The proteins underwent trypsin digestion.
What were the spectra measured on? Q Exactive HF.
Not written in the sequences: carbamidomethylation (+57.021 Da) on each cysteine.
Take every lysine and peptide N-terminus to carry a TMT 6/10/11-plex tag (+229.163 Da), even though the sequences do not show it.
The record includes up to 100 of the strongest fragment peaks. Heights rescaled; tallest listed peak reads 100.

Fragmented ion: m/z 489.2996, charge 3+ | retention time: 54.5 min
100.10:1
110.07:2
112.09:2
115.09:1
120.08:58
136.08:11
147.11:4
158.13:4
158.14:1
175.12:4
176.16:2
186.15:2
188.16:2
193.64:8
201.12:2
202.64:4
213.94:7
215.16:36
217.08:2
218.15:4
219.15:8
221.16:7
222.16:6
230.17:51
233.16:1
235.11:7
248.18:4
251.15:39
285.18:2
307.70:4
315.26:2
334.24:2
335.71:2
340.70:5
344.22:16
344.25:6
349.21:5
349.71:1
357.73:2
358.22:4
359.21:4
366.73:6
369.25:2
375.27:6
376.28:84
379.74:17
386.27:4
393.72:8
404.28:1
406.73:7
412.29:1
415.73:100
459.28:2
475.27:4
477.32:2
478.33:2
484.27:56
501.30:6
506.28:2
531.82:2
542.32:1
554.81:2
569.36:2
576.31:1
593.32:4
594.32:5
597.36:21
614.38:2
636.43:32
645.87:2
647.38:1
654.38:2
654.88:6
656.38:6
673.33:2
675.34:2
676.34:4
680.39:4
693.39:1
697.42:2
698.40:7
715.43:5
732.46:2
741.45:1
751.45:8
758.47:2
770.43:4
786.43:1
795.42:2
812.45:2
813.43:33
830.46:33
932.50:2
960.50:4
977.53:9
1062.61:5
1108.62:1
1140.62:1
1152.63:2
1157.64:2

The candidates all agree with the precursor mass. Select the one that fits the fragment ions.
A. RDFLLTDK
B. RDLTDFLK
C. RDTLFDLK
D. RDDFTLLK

RDLTDFLK (B). Looking at matched b and y ions, we get 5 for A, 14 for B, 9 for C and 6 for D.

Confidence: confident
Ion assignments: 112.09 = imm R-NH3; 120.08 = imm F; 193.64 = b1++; 217.08 = internal-TD; 230.17 = intact tag; 251.15 = b2++; 307.70 = b3++; 349.21 = b4-H2O++; 349.71 = b4-NH3++; 358.22 = b4++; 376.28 = y1; 386.27 = b1; 406.73 = b5-H2O++; 415.73 = b5++; 484.27 = b2-NH3; 501.30 = b2; 597.36 = b3-NH3; 614.38 = b3; 636.43 = y3; 697.42 = b4-H2O; 698.40 = b4-NH3; 715.43 = b4; 751.45 = y4; 812.45 = b5-H2O; 813.43 = b5-NH3; 830.46 = b5; 960.50 = b6-NH3; 977.53 = b6; 1062.61 = y7-H2O